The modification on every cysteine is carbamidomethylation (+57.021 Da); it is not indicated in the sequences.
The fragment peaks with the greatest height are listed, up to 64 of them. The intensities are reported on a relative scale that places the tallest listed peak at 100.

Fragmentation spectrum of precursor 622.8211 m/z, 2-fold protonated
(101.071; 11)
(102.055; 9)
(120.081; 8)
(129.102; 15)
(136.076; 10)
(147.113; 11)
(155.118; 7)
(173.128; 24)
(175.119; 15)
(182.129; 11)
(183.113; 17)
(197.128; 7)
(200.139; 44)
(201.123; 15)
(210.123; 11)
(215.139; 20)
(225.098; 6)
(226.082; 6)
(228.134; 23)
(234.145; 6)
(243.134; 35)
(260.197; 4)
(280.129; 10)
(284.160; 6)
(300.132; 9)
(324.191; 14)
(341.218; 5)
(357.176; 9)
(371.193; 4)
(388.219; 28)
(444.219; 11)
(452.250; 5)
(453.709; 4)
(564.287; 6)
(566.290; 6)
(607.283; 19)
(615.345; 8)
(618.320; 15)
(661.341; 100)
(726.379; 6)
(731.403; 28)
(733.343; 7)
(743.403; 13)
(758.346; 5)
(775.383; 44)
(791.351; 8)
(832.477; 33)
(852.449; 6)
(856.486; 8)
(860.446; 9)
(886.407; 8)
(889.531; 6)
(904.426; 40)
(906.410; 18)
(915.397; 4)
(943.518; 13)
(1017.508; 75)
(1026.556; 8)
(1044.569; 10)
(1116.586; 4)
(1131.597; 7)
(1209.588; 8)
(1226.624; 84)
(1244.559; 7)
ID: QVLENPGGFGAR 0.99
Error: -2.6 ppm
Backbone bonds with an ion: 7 of 11
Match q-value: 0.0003
Neutral mass: 1243.628 Da
Order not fixed by the main ion series: G7-A11
Interpreted peaks:
(101.071; 11) "a1"
(102.055; 9) "E immonium"
(120.081; 8) "F immonium"
(129.102; 15) "?"
(136.076; 10) "?"
(147.113; 11) "?"
(155.118; 7) "?"
(173.128; 24) "?"
(175.119; 15) "y1"
(182.129; 11) "?"
(183.113; 17) "?"
(197.128; 7) "?"
(200.139; 44) "a2"
(201.123; 15) "?"
(210.123; 11) "b2-H2O"
(215.139; 20) "int LE-CO"
(225.098; 6) "?"
(226.082; 6) "?"
(228.134; 23) "b2"
(234.145; 6) "?"
(243.134; 35) "int LE"
(260.197; 4) "?"
(280.129; 10) "?"
(284.160; 6) "?"
(300.132; 9) "?"
(324.191; 14) "b3-NH3"
(341.218; 5) "b3"
(357.176; 9) "int LEN"
(371.193; 4) "?"
(388.219; 28) "?"
(444.219; 11) "?"
(452.250; 5) "b4-H2O"
(453.709; 4) "?"
(564.287; 6) "y6"
(566.290; 6) "b5-H2O"
(607.283; 19) "?"
(615.345; 8) "?"
(618.320; 15) "?"
(661.341; 100) "y7"
(726.379; 6) "?"
(731.403; 28) "?"
(733.343; 7) "?"
(743.403; 13) "?"
(758.346; 5) "?"
(775.383; 44) "y8"
(791.351; 8) "?"
(832.477; 33) "?"
(852.449; 6) "?"
(856.486; 8) "?"
(860.446; 9) "?"
(886.407; 8) "y9-H2O"
(889.531; 6) "?"
(904.426; 40) "y9"
(906.410; 18) "?"
(915.397; 4) "?"
(943.518; 13) "?"
(1017.508; 75) "y10"
(1026.556; 8) "?"
(1044.569; 10) "?"
(1116.586; 4) "y11"
(1131.597; 7) "?"
(1209.588; 8) "?"
(1226.624; 84) "?"
(1244.559; 7) "?"

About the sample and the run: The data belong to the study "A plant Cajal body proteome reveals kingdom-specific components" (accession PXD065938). The sample comes from Nicotiana benthamiana. Digestion enzyme: trypsin. Multiply charged fragments may be listed at their singly charged m/z, since the data were charge-deconvoluted.